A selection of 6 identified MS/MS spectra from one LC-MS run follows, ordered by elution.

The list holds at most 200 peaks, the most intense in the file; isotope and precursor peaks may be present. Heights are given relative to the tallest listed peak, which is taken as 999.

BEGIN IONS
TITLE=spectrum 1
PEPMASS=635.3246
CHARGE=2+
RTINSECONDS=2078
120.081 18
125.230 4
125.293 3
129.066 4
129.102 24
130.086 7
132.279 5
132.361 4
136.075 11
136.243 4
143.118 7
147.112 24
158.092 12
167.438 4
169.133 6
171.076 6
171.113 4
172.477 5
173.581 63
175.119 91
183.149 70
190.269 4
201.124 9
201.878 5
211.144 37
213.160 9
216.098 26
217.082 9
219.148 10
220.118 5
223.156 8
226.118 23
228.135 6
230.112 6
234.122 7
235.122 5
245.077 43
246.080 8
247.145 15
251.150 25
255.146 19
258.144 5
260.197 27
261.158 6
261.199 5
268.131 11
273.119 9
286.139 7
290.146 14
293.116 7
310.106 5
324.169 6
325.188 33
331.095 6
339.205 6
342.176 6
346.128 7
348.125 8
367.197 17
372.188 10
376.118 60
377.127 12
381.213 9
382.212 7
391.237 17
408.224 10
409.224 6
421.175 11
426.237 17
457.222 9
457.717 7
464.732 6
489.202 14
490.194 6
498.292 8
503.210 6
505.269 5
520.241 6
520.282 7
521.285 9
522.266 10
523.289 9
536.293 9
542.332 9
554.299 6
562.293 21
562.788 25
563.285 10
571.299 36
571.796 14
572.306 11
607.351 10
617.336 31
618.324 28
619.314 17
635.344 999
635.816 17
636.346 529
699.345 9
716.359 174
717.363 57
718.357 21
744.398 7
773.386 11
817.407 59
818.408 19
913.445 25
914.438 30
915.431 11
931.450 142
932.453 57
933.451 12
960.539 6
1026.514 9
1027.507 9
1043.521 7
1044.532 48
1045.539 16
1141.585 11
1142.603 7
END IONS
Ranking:
#1 GAPLNTPVTEDR (confidence 0.99)
Chemical formula: C53H88N16O20; Mass error: -1.1 ppm; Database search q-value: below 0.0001; From protein: Electron transfer flavoprotein-ubiquinone oxidoreductase, mitochondrial (Etfdh, Q921G7)
What each peak is: b(2) 129.066; y(1)-NH3 158.092; y(1) 175.119; internal PL-CO 183.149; internal VT 201.124; internal PL 211.144; internal NT 216.098; internal ED-CO 217.082; b(3) 226.118; internal LN 228.135; internal ED 245.077; internal ED iso1 246.080; y(2)-NH3 273.119; y(2) 290.146; internal PLN 325.188; b(4) 339.205; internal TED 346.128; internal PLNT 426.237; y(8)-H2O++ 457.222; y(8)-NH3++ 457.717; y(4)-NH3 503.210; y(4) 520.241; internal PLNTP 523.289; b(6)-H2O 536.293; b(6) 554.299; y(10)-H2O++ 562.293; y(10)-NH3++ 562.788; y(10)-NH3++ iso1 563.285; y(10)++ 571.299; y(10)++ iso1 571.796; y(5) 619.314; y(6) 716.359; y(6) iso1 717.363; y(7) 817.407; y(7) iso1 818.408; y(8)-H2O 913.445; y(8)-NH3 914.438; y(8) 931.450; y(8) iso1 932.453; y(8) iso2 933.451; y(9)-H2O 1026.514; y(9)-NH3 1027.507; y(9) 1044.532; y(9) iso1 1045.539; y(10) 1141.585

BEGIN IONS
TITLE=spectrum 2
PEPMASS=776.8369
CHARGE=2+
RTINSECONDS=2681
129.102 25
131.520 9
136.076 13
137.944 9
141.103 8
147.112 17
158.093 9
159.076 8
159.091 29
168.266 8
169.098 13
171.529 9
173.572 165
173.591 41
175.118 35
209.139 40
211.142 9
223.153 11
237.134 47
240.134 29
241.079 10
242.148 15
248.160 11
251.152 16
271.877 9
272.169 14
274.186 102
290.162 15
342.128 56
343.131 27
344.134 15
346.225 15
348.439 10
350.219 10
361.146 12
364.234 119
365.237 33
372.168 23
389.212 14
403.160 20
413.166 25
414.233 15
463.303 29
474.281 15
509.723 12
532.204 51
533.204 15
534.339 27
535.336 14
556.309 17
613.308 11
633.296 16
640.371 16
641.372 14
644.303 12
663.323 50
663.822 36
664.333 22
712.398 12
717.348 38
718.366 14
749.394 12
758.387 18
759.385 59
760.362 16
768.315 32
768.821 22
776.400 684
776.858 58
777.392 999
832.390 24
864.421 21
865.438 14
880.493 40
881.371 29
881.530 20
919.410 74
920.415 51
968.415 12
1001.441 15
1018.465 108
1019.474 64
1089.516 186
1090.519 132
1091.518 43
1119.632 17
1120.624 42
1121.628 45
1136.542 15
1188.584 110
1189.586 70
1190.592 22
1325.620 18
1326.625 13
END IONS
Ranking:
#1 WANYHLENAGC(+45.99)TK (confidence 0.90)
Chemical formula: C67H97N19O20S2; Mass error: -0.4 ppm; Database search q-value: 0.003; From protein: Plastin-2 (Lcp1, Q61233)
What each peak is: y(1)-H2O 129.102; imm Y 136.076; y(1) 147.112; imm W 159.091; y(2) 248.160; b(3) 372.168; y(9)++ 509.723; y(7) 768.315; y(8) 881.371

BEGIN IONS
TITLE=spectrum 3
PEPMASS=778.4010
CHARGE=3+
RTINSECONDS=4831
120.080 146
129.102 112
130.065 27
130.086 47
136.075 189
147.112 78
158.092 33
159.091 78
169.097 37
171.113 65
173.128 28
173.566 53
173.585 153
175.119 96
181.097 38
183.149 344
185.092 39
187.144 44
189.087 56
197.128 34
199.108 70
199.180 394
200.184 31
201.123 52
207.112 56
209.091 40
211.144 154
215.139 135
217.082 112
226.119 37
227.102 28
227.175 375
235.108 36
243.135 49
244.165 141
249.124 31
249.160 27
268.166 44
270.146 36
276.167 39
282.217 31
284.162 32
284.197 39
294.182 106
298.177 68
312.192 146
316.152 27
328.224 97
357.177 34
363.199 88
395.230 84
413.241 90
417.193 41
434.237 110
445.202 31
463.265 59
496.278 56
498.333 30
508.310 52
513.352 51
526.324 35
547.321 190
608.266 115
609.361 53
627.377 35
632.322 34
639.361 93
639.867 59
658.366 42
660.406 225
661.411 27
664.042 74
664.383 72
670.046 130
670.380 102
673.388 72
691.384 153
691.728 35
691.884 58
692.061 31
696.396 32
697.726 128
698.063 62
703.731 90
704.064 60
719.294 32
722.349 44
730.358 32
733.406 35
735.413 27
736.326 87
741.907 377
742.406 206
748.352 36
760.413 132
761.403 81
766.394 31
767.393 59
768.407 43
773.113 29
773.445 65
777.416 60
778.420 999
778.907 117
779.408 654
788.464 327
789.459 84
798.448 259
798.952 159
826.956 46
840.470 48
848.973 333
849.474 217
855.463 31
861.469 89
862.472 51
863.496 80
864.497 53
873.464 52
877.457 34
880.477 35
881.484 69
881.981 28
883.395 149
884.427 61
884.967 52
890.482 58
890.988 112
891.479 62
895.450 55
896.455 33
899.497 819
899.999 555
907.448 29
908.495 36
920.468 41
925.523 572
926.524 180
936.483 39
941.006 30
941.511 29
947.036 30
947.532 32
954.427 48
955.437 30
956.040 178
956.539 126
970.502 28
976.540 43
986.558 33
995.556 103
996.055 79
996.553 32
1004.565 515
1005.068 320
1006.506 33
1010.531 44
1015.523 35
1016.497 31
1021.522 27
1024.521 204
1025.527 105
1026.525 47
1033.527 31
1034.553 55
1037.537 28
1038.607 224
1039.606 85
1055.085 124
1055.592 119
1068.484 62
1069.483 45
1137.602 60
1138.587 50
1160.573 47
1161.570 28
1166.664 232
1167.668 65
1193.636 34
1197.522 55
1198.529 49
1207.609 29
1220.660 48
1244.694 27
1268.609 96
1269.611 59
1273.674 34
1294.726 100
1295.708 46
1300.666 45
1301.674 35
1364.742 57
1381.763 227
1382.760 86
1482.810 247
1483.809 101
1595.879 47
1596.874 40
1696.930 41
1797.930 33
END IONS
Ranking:
#1 SEVTFTTPAVYIYTSGTTGLPK (confidence 0.90)
Chemical formula: C107H165N23O35; Mass error: -1.1 ppm; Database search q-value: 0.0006; From protein: Long-chain fatty acid transport protein 2 (Slc27a2, O35488)
What each peak is: imm F 120.080; y(1)-H2O 129.102; y(1)-NH3 130.086; imm Y 136.075; y(1) 147.112; a(2) 189.087; b(2) 217.082; y(2) 244.165; y(5)-H2O++ 249.160; b(3) 316.152; b(4) 417.193; y(7) 673.388; y(13)-H2O++ 691.384; y(13)-H2O++ iso1 691.884; b(7)-H2O 748.352; y(8) 760.413; y(9) 861.469; y(9) iso1 862.472; y(10)-H2O 1006.506; b(10)-H2O 1015.523; y(10) 1024.521; y(10) iso1 1025.527; y(10) iso2 1026.525; b(10) 1033.527; y(11) 1137.602; y(12) 1300.666; y(12) iso1 1301.674; y(13)-H2O 1381.763; y(13)-H2O iso1 1382.760
Likely interfering peptide: LLTPITTLTSQQIHQILASTR, charge 3, m/z 779.12; its peaks: y(1) 175.119; b(2) 227.175; y(2) 276.167; b(3) 328.224; y(3) 363.199; y(5) 547.321; y(10) 1166.664; y(14) 1595.879; y(15) 1696.930

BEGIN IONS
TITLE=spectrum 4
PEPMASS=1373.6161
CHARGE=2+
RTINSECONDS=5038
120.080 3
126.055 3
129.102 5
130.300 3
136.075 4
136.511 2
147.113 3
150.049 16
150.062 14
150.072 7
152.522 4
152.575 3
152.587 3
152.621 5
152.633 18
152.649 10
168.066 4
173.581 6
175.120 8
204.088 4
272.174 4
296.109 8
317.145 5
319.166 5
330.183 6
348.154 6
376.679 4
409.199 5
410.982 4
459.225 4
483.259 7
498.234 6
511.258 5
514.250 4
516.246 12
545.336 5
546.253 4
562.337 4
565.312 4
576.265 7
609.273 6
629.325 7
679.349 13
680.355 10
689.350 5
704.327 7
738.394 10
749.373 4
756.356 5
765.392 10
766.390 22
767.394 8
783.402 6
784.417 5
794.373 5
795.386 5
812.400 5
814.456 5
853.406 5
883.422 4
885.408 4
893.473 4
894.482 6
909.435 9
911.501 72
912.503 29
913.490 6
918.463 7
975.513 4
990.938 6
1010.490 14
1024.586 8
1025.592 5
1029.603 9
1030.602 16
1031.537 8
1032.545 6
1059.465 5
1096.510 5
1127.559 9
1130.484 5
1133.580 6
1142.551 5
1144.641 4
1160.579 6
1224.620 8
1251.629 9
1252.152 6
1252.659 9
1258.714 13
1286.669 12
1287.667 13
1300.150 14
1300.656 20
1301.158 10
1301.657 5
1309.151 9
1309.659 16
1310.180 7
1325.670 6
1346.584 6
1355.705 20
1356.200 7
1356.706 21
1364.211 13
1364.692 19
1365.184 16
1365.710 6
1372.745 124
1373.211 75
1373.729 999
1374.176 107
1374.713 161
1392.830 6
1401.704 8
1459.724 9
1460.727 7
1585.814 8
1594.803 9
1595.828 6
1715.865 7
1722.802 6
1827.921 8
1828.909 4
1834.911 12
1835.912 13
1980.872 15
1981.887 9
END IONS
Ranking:
#1 SSAAQAIHPGYGFLSENMEFAELC(+45.99)K (confidence 0.90)
Chemical formula: C120H180N30O38S3; Mass error: -2.2 ppm; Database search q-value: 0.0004; From protein: Methylcrotonoyl-CoA carboxylase subunit alpha, mitochondrial (Mccc1, Q99MR8)
What each peak is: imm F 120.080; y(1)-H2O 129.102; imm Y 136.075; y(1) 147.113; y(2) 296.109; b(4) 317.145; y(3) 409.199; b(6)-H2O 498.234; b(6) 516.246; y(5) 609.273; b(7) 629.325; a(8) 738.394; b(8)-NH3 749.373; y(6) 756.356; b(8) 766.390; b(8) iso1 767.394; y(7) 885.408; y(17)++ 990.938; y(18)++ 1059.465; b(21)-NH3++ 1096.510; y(9) 1130.484; y(17) 1980.872; y(17) iso1 1981.887

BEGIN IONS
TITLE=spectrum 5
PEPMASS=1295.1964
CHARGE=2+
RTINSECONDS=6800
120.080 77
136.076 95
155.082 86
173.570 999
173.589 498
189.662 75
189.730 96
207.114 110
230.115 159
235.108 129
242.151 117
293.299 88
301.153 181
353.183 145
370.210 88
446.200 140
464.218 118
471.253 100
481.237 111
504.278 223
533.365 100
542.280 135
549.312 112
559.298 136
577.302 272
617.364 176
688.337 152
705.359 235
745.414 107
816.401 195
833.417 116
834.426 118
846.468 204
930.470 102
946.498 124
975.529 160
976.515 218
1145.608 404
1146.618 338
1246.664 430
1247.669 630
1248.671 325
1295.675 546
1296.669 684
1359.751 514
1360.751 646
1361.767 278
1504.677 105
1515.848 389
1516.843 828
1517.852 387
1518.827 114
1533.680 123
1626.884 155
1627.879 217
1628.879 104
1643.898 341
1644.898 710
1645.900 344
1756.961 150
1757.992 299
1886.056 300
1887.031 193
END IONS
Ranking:
#1 YATQLQQIQGVITGLETQLSELR (confidence 0.99)
Chemical formula: C113H189N31O38; Mass error: -1.1 ppm; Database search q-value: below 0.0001; From protein: Keratin, type I cytoskeletal 15 (Krt15, Q61414)
What each peak is: imm Y 136.076; a(2) 207.114; b(2) 235.108; internal ATQ 301.153; internal QLQ 370.210; b(4)-H2O 446.200; b(4) 464.218; internal TQLQ 471.253; y(4) 504.278; b(5) 577.302; y(5) 617.364; b(6)-NH3 688.337; b(6) 705.359; y(6) 745.414; b(7) 833.417; b(7) iso1 834.426; y(7) 846.468; b(8) 946.498; y(10) 1145.608; y(10) iso1 1146.618; y(11) 1246.664; y(11) iso1 1247.669; y(11) iso2 1248.671; y(12) 1359.751; y(12) iso1 1360.751; y(14) 1515.848; y(15)-NH3 1626.884; y(15)-NH3 iso1 1627.879; y(15)-NH3 iso2 1628.879; y(15) 1643.898

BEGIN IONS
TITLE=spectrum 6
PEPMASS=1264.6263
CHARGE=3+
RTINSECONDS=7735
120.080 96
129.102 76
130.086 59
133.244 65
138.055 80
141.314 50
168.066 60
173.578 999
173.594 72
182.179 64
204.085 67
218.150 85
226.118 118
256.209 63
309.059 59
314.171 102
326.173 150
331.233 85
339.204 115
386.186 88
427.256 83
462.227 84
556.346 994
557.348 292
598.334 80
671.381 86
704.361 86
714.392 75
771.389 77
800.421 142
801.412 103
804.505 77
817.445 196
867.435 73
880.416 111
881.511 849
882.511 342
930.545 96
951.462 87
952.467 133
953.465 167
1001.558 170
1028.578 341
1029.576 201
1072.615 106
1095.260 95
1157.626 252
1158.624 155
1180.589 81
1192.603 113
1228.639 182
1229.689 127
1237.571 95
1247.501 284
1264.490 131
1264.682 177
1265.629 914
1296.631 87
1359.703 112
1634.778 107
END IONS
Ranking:
#1 ALELLNYLAALNDDGDLTELGSMMAEFPLDPQLAK (confidence 0.90)
Chemical formula: C168H267N39O56S2; Mass error: -3.0 ppm; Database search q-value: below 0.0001; From protein: ATP-dependent RNA helicase DHX15 (Dhx15, O35286)
What each peak is: imm F 120.080; y(1)-H2O 129.102; y(1)-NH3 130.086; y(2) 218.150; internal PQ 226.118; b(3) 314.171; internal PLD 326.173; y(3) 331.233; internal PQL 339.204; b(4) 427.256; y(5) 556.346; y(5) iso1 557.348; y(6) 671.381; b(7)-NH3 800.421; b(7) 817.445; y(8) 881.511; y(8) iso1 882.511; b(8) 930.545; b(9) 1001.558; y(9) 1028.578; y(9) iso1 1029.576; b(10) 1072.615; y(10) 1157.626; y(10) iso1 1158.624; y(11) 1228.639; y(12) 1359.703; y(15) 1634.778

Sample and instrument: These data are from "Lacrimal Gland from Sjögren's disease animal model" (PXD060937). Species: Mus musculus. The sample: material: lacrimal gland; strain: NOR/LtJ (NOD-derived); health: Sjögren's disease model (dry eye); time: 38 weeks of age; extract: urea lysate, S-Trap tryptic digest. Protease: trypsin. Spectra were recorded on Orbitrap Fusion ETD using HCD fragmentation.